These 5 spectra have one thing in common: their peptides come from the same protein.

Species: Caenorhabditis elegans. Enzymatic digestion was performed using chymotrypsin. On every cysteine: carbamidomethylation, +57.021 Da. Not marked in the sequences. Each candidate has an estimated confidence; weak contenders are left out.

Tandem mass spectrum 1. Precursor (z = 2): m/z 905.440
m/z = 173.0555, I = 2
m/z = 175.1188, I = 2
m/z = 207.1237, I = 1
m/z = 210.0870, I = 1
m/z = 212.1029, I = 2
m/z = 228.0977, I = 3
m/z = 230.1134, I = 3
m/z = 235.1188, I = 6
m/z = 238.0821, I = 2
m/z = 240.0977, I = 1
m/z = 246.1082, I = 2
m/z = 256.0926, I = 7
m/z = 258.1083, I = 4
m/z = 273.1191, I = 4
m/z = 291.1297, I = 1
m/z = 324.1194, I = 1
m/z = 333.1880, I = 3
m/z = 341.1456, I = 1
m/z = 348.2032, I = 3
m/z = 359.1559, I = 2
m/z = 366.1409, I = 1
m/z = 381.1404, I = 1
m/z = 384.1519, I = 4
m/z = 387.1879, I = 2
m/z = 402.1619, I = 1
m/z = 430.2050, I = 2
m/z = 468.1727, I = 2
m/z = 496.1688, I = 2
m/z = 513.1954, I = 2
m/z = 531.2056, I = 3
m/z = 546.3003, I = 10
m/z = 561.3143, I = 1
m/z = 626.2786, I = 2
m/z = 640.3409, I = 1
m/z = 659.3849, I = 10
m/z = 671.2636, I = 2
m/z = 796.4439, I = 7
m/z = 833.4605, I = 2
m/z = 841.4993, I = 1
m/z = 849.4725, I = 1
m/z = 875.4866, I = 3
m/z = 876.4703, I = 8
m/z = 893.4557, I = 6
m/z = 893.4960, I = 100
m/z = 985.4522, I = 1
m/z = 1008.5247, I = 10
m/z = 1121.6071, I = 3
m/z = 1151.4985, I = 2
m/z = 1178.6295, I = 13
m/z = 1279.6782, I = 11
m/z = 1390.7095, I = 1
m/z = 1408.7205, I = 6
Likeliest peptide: DGTQETGLDPHLVNGTR
Assignment confidence: very strong
Assigned peaks:
- 173.06: b2
- 175.12: y1
- 207.12: int(PH-CO)
- 212.10: int(TQ-H2O)
- 230.11: int(TQ)
- 235.12: int(PH)
- 240.10: int(QE-H2O)
- 246.11: a3
- 256.09: b3-H2O
- 258.11: int(QE)
- 273.12: int(NGT)
- 333.19: y3
- 341.15: int(TQE-H2O)
- 348.20: int(PHL)
- 359.16: int(TQE)
- 384.15: b4-H2O
- 387.19: int(TGLD)
- 402.16: b4
- 430.21: y4-NH3
- 513.20: b5-H2O
- 531.21: b5
- 546.30: y5
- 561.31: int(PHLVN)
- 640.34: y12(2+)
- 659.38: y6
- 671.26: b7-H2O
- 796.44: y7
- 875.49: y8-H2O
- 876.47: y8-NH3
- 893.50: y8
- 1008.52: y9
- 1121.61: y10
- 1151.50: b11
- 1178.63: y11
- 1279.68: y12
- 1390.71: y13-H2O
- 1408.72: y13

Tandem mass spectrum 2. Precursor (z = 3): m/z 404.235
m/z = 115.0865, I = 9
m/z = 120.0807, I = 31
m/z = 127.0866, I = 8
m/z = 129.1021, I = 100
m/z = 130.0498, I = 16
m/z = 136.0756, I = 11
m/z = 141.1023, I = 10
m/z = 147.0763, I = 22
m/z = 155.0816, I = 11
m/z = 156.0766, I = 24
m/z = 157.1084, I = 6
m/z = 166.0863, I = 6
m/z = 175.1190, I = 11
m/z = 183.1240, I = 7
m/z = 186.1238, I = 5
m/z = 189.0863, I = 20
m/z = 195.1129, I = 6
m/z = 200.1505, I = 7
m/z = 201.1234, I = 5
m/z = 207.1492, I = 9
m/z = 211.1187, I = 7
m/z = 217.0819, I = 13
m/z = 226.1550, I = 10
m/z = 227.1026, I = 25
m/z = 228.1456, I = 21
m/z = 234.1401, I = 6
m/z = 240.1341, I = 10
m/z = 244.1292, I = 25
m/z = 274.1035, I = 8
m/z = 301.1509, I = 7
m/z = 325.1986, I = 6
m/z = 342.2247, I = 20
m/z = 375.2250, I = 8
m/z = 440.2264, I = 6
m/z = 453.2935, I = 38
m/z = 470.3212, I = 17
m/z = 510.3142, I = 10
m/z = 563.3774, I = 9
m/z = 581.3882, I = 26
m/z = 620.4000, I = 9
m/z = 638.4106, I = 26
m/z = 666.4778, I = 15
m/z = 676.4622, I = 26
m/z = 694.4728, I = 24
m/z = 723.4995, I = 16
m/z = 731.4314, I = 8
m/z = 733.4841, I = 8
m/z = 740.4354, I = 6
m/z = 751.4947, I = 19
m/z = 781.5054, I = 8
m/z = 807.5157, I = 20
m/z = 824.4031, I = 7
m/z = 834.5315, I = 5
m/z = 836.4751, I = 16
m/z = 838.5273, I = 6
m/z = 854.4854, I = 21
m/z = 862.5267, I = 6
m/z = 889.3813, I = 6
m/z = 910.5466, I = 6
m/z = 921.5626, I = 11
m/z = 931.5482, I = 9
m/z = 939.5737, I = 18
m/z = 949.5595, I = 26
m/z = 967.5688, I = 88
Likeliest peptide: RAPKKISEGPQ
Assignment confidence: very strong
Assigned peaks:
- 130.05: y1-NH3
- 147.08: y1
- 200.15: a2
- 211.12: b2-NH3
- 227.10: y2-NH3
- 228.15: b2
- 244.13: y2
- 274.10: int(SEG)
- 301.15: y3
- 325.20: b3
- 453.29: b4
- 563.38: b5-H2O
- 581.39: b5
- 666.48: a6
- 676.46: b6-H2O
- 694.47: b6
- 781.51: b7
- 910.55: b8
- 939.57: a9
- 949.56: b9-H2O
- 967.57: b9

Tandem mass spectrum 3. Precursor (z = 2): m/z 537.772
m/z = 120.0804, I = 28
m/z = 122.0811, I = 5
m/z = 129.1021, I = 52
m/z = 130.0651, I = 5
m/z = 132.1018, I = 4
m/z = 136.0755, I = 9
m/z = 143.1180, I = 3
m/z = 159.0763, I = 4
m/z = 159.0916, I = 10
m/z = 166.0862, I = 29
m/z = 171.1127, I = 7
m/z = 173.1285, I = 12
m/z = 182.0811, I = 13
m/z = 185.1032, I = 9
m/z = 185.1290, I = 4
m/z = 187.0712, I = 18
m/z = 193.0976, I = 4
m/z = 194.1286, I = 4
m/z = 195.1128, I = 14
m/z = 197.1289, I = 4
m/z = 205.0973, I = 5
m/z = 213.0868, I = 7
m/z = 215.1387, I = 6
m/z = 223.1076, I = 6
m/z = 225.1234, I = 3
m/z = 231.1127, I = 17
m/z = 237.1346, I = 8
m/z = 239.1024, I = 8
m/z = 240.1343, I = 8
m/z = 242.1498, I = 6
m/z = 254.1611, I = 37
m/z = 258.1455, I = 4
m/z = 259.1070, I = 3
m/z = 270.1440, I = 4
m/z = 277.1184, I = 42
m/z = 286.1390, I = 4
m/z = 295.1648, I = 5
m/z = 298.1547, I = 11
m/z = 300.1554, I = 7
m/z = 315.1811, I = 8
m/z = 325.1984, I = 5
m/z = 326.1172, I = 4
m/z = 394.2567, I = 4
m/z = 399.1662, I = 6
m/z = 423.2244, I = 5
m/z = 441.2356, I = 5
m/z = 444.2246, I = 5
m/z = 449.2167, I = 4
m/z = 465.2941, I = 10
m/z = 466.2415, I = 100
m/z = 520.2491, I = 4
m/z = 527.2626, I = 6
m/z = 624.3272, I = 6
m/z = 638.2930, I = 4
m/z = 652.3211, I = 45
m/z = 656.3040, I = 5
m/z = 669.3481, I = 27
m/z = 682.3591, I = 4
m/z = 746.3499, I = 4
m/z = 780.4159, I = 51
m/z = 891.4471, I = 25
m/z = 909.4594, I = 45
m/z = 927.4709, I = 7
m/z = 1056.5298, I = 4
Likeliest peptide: PRPDWKEF
Assignment confidence: very strong
Assigned peaks:
- 120.08: immonium F
- 159.09: immonium W
- 166.09: y1
- 213.09: int(PD)
- 237.13: b2-NH3
- 240.13: int(KE-H2O)
- 254.16: b2
- 258.15: int(KE)
- 277.12: y2-H2O
- 315.18: int(WK)
- 399.17: int(PDW)
- 423.22: y3
- 444.22: int(WKE)
- 449.22: b4-NH3
- 466.24: b4
- 527.26: int(PDWK)
- 624.33: a5
- 652.32: b5
- 656.30: int(PDWKE)
- 780.42: b6
- 891.45: b7-H2O
- 909.46: b7

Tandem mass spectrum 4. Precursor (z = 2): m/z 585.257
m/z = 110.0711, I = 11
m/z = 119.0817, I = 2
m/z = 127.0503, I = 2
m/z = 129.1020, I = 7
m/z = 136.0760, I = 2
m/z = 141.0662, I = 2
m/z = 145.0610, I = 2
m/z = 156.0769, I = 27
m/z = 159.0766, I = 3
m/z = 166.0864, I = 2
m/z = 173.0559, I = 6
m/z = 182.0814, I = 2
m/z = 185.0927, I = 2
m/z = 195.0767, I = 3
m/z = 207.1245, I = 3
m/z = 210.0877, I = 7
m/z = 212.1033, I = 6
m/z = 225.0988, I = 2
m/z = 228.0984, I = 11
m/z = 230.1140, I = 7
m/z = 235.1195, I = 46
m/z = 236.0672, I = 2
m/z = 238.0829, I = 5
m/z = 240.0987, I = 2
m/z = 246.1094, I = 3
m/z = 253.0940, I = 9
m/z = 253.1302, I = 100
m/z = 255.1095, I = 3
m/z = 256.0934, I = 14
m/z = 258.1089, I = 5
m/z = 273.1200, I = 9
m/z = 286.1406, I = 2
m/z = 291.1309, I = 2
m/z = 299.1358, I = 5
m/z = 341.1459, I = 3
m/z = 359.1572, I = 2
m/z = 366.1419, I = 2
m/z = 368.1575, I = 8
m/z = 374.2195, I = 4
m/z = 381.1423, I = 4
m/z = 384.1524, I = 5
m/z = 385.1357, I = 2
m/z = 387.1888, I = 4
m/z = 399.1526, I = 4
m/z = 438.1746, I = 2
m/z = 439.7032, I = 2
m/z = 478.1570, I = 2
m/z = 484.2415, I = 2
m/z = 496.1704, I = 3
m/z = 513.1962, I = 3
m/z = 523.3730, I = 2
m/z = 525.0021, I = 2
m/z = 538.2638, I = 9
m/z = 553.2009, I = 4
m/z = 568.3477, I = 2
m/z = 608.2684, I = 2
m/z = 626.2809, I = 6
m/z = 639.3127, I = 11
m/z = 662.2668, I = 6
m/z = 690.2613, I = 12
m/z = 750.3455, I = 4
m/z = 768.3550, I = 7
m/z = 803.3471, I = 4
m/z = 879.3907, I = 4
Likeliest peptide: DGTQETGLDPH
Assignment confidence: very strong
Assigned peaks:
- 110.07: immonium H
- 141.07: int(GT-H2O)
- 145.06: a2
- 156.08: y1
- 159.08: int(GT)
- 173.06: b2
- 212.10: int(TQ-H2O)
- 230.11: int(TQ)
- 235.12: y2-H2O
- 240.10: int(QE-H2O)
- 246.11: a3
- 253.13: y2
- 256.09: b3-H2O
- 258.11: int(QE)
- 286.14: int(GLD)
- 341.15: int(TQE-H2O)
- 359.16: int(TQE)
- 368.16: y3
- 384.15: b4-H2O
- 385.14: b4-NH3
- 387.19: int(TGLD)
- 439.70: y8-H2O(2+)
- 513.20: b5-H2O
- 538.26: y5
- 639.31: y6
- 750.35: y7-H2O
- 768.36: y7
- 879.39: y8-NH3

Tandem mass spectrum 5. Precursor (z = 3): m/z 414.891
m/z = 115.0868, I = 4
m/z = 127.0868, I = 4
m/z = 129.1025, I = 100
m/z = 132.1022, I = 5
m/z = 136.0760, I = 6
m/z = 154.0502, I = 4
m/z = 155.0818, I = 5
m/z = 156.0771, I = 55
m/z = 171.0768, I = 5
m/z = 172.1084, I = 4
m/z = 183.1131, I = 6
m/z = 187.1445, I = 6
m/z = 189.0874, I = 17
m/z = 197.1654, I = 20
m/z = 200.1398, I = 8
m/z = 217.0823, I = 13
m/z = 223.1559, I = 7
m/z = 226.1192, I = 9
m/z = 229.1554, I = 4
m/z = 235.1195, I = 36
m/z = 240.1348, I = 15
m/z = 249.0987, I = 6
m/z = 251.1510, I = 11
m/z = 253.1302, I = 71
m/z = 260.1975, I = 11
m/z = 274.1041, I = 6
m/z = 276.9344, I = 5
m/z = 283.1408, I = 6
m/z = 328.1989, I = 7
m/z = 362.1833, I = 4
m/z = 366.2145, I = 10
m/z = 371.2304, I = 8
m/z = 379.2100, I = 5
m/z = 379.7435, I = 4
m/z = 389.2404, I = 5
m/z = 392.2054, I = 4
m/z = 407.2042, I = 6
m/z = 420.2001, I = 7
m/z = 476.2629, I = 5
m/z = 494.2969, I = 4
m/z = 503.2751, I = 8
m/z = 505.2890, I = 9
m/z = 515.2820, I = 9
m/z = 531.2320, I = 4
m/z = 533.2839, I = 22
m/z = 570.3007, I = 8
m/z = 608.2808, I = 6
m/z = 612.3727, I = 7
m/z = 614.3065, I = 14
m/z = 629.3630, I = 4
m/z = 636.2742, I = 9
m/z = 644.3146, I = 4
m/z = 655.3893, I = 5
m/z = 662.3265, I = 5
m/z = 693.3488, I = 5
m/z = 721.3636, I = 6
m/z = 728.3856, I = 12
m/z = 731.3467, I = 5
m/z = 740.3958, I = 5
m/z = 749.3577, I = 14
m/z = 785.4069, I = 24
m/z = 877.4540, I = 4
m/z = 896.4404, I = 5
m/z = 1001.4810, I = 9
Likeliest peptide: KISEGPQHLPH
Assignment confidence: very strong
Assigned peaks:
- 156.08: y1
- 235.12: y2-H2O
- 253.13: y2
- 274.10: int(SEG)
- 283.14: int(GPQ)
- 366.21: y3
- 379.21: int(QHL)
- 420.20: int(GPQH)
- 476.26: int(PQHL)
- 503.28: y4
- 515.28: b5
- 614.31: y5-NH3
- 728.39: y6
- 740.40: b7
- 785.41: y7
- 877.45: b8
- 896.44: y8-H2O
- 1001.48: y9

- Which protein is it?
  Putative thiosulfate sulfurtransferase mpst-1 (mpst-1, O17730).

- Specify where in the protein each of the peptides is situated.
  PRPDWKEF (37-44), DGTQETGLDPH (218-228), DGTQETGLDPHLVNGTR (218-234), RAPKKISEGPQ (314-324), KISEGPQHLPH (318-328).

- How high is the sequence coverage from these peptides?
  40 of 328 residues (12%).